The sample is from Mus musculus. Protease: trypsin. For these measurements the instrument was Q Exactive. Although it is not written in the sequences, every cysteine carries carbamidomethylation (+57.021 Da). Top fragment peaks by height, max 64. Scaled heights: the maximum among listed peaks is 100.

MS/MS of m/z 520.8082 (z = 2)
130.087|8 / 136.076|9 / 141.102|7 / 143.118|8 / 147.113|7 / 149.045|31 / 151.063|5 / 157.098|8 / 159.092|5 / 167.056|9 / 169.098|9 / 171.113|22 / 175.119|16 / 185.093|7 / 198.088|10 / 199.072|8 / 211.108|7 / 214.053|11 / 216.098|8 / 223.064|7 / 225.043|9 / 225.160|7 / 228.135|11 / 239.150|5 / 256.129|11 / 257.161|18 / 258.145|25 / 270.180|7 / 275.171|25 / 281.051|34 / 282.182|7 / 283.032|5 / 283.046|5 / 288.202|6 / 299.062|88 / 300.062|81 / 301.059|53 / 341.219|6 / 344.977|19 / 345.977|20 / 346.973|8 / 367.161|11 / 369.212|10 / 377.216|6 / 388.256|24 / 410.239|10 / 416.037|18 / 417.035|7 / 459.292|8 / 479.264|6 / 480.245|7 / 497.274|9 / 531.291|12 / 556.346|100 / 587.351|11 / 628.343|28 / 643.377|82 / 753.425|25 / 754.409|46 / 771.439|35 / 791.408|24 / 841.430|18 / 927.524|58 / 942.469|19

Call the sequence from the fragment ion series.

The precursor sits at m/z 520.8082 with charge 2+, so the neutral mass is 1039.602 Da.

y ladder, read from the C-terminal end, beginning with water plus a proton (19.018):
y1 147.113: +128.095 = K
y2 275.171: +128.058 = Q
y3 388.256: +113.085 = L/I
y4 459.292: +71.036 = A
y5 556.346: +97.054 = P
y6 643.377: +87.031 = S
y7 771.439: +128.062 = Q
y 927.524: +156.085 = a gap (could be R, or G + V, in either order)
How far from the last y ion to MH+? 113.09 = L/I

b ions in order from the N-terminus, measured from a proton (1.007):
b2 171.113: +170.106 = a gap (could be A + V, or G + L/I, in either order)
b3 270.180: +99.067 = V

The complement of y 927.524 lies 57.02 from b 171.113: G

The peptide in the match is LGVQSPALQK, at 1039.603 Da by calculation. These steps cannot tell L from I.

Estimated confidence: 0.99
Peak labels:
556.346	y5
643.377	y6
927.524	y9
754.409	y7-NH3
771.439	y7
258.145	y2-NH3
753.425	y7-H2O
275.171	y2
388.256	y3
171.113	b2
257.161	y2-H2O
256.129	int SPA
410.239	int PALQ
369.212	int SPAL
459.292	y4
130.087	y1-NH3
143.118	a2
147.113	y1
270.180	b3
282.182	int PAL
377.216	y7-H2O^2+